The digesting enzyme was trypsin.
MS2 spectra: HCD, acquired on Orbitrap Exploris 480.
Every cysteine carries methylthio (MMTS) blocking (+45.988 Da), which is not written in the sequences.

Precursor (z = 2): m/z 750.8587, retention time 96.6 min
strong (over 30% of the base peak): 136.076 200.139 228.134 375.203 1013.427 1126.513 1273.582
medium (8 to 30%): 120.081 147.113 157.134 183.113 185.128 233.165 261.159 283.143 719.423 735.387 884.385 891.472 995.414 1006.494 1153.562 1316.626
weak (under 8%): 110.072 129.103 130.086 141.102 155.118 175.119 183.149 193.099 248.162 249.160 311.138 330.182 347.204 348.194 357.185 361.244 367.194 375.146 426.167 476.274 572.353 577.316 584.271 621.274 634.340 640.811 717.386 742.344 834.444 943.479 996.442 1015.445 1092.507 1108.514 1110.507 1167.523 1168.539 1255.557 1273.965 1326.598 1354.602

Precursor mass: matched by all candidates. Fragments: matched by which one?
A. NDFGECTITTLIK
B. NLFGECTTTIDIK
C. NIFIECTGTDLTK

Answer: C

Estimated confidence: confident
Fragment matches:
* 147.113 = y1
* 248.162 = y2
* 361.244 = y3
* 476.274 = y4
* 577.316 = y5
* 634.340 = y6
* 735.387 = y7
* 884.385 = y8
* 1013.427 = y9
* 1126.513 = y10
* 1273.582 = y11
* 228.134 = b2
* 375.203 = b3
* 1354.602 = b12
* 129.103 = y1-H2O
* 130.086 = y1-NH3
* 995.414 = y9-H2O
* 200.139 = a2
* 347.204 = a3
* 1326.598 = a12
* 742.344 = precursor-NH3^2
* 233.165 = int. IF-CO
* 261.159 = int. IF
* 120.081 = immonium F
Probably mixed in: AIYFDGDFGQIVR (2+), giving y1 175.119, b2 185.128, b3 348.194, y5 572.353, y6 719.423, y7 834.444, y8 891.472, y9 1006.494, y10 1153.562, y11 1316.626